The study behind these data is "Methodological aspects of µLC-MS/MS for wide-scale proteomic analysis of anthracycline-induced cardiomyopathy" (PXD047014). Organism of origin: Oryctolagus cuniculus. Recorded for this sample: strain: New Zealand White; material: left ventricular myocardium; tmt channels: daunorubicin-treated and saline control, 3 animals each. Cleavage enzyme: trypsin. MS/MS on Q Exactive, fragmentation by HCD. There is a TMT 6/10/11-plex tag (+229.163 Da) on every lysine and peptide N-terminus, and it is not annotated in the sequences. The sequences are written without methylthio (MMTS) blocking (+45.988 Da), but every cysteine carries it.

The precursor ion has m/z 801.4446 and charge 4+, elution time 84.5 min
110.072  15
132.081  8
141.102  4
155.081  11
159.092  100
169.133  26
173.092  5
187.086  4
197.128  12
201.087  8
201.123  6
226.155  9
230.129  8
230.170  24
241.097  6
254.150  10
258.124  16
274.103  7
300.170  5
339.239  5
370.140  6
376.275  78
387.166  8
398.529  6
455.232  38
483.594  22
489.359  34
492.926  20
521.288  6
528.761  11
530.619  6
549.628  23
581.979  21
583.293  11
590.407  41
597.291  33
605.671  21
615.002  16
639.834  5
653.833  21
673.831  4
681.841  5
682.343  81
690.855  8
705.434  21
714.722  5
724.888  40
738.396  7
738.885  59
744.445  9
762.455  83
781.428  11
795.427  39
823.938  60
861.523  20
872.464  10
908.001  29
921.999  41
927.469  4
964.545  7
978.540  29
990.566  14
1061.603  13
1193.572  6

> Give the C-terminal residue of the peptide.
Lysine (K)

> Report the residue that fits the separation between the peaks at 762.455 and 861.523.
For a gap of 99.068, the match is valine (V), with residue mass 99.068.

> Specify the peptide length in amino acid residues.
Its length is 25 residues.

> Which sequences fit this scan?
ERGPEEEHLGLLGPVIWAEVGDTIK
Certainty: very high, 99%

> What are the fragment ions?
imm. H 110.072 | internal GP 155.081 | imm. W 159.092 | internal PV-CO 169.133 | internal AE-CO 173.092 | internal PV 197.128 | internal AE 201.087 | internal WA-CO 230.129 | cleaved tag 230.170 | internal GPV 254.150 | internal WA 258.124 | internal GDT 274.103 | internal IW 300.170 | y1 376.275 | internal WAE 387.166 | b8+++ 398.529 | b10+++ 455.232 | y2 489.359 | b11+++ 492.926 | b7++ 528.761 | b12+++ 530.619 | b13+++ 549.628 | b14+++ 581.979 | y3 590.407 | b8++ 597.291 | b15+++ 615.002 | b9++ 653.833 | b10-NH3++ 673.831 | b10++ 682.343 | y4 705.434 | b17+++ 714.722 | b18+++ 738.396 | b11++ 738.885 | y5-H2O 744.445 | y5 762.455 | b12++ 795.427 | b13++ 823.938 | y6 861.523 | b14++ 872.464 | b15++ 921.999 | b6 927.469 | b16++ 978.540 | y7 990.566 | y8 1061.603 | b8 1193.572

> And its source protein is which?
Ceruloplasmin (CP, A0A5F9CI66), residues 440 to 464.

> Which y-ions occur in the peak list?
y1, y2, y3, y4, y5, y6, y7 and y8.

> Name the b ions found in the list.
b6, b7, b8, b9, b10, b11, b12, b13, b14, b15, b16, b17 and b18.